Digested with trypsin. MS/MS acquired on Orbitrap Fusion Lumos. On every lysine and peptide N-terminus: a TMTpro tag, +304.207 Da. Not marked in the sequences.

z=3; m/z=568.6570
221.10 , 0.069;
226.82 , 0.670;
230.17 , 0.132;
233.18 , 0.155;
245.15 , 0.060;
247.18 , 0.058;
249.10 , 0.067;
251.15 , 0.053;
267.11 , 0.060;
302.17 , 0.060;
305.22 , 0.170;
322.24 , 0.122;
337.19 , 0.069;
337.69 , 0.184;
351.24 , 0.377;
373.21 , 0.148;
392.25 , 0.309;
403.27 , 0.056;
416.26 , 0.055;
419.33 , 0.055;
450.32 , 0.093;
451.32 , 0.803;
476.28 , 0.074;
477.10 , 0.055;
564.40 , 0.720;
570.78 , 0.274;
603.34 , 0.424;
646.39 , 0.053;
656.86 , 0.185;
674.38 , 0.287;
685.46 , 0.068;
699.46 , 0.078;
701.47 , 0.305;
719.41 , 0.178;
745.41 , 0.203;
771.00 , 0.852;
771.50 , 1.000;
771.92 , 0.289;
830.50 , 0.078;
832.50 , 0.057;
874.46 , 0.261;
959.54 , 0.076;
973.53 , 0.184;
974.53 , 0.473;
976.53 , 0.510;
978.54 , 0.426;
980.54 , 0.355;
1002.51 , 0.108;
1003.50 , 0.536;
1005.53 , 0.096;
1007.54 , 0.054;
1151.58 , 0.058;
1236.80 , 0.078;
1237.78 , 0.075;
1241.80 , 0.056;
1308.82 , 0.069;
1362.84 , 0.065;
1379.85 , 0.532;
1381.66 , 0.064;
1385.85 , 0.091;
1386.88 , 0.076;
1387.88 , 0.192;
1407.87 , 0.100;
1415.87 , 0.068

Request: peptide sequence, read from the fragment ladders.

Precursor neutral mass is 1702.949 Da (m/z 568.6570, charge state 3+).

From a start of water plus a proton (19.018), the y ions read from the C-terminal end:
y1 451.32: +432.30 = K(+304.21)
y2 564.40: +113.08 = L/I
y3 701.47: +137.07 = H
y4 830.50: +129.03 = E
y5 959.54: +129.04 = E
What remains between the final y ion and the whole peptide (MH+)? 744.42 = residues not identified by this step

b ions in order from the N-terminus, measured from a proton (1.007):
b1 392.25: +391.24 = S with the terminal +304.21
b3 603.34: +211.09 = a gap that fits N + P (order open)
b4 674.38: +71.04 = A
b6 874.46: +200.08 = a gap that fits A + E, or C + P (order open)
b7 1003.50: +129.04 = E
The gap from the last b ion to the whole peptide (MH+, less water) is 682.45, which corresponds to residues not identified by this step

Joining the ladders at b 674.38 and y 959.54: 71.04 = A

Putting the steps together: S[gap 211.09]AAEEHLK. This is not a full sequence. Any L could be I.

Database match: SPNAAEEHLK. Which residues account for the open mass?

211.09 = PN (calculated 211.096)
Peptide mass: 1702.950 Da (calculated).

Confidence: confident, 99%
Annotated peaks:
305.22	whole tag
351.24	y3²⁺
392.25	b1
451.32	y1
564.40	y2
570.78	b8²⁺
603.34	b3
646.39	a4
656.86	y9²⁺
674.38	b4
701.47	y3
830.50	y4
874.46	b6
959.54	y5
1003.50	b7